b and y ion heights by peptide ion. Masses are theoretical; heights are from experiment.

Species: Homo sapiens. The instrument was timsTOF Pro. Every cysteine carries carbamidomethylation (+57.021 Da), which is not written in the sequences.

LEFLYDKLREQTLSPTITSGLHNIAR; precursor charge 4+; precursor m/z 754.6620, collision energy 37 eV
(180.124,5) (y3^2)|(359.240,24) (y3)|(390.202,47) (b3)|(473.283,49) (y4)|(484.767,68) (y9^2)|(503.286,24) (b4)|(541.309,27) (y10^2)|(610.342,26) (y5)|(640.359,48) (y12^2)|(683.875,62) (y13^2)
(723.426,46) (y6)|(740.418,41) (y14^2)|(780.448,32) (y7)|(867.480,33) (y8)|(917.491,56) (b15^2)|(919.492,55) (y17^2)|(968.527,100) (y9)|(1024.557,38) (b17^2)|(1081.611,41) (y10)|(1147.107,37) (b20^2)
(1175.646,32) (y21^2)|(1203.649,5) (b21^2)|(1435.758,13) (b11)

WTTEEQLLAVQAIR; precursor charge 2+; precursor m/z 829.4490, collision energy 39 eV
(288.134,100) (b2)|(359.240,62) (y3)|(487.299,49) (y4)|(586.367,60) (y5)|(647.267,54) (b5)|(657.404,30) (y6)|(770.488,82) (y7)|(775.326,42) (b6)|(883.572,37) (y8)|(1001.494,27) (b8)
(1011.631,8) (y9)|(1140.674,15) (y10)|(1370.695,46) (b12)|(1370.764,58) (y12)

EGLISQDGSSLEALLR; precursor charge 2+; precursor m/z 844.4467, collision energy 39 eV
(300.155,100) (b3)|(401.287,48) (y3)|(413.239,38) (b4)|(472.324,54) (y4)|(500.271,27) (b5)|(601.367,27) (y5)|(628.330,30) (b6)|(714.451,34) (y6)|(743.357,53) (b7)|(801.483,24) (y7)
(887.411,42) (b9)|(888.515,25) (y8)|(945.536,32) (y9)|(974.443,23) (b10)|(1060.563,64) (y10)|(1188.622,36) (y11)|(1275.654,30) (y12)|(1388.738,11) (y13)

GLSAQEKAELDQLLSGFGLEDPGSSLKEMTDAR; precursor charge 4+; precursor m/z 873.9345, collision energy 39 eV
(329.182,100) (b4)|(457.241,79) (b5)|(462.231,68) (y4)|(571.788,87) (b11^2)|(635.817,82) (b12^2)|(692.359,84) (b13^2)|(703.833,65) (y13^2)|(714.378,60) (b7)|(722.314,91) (y6)|(748.901,75) (b14^2)
(768.354,71) (y14^2)|(820.928,80) (b16^2)|(853.407,64) (y16^2)|(894.462,60) (b17^2)|(926.941,86) (y17^2)|(955.452,62) (y18^2)|(998.968,49) (y19^2)|(1027.542,30) (b10)|(1055.510,85) (y20^2)|(1112.052,63) (y21^2)
(1270.627,42) (b12)|(1291.631,20) (y12)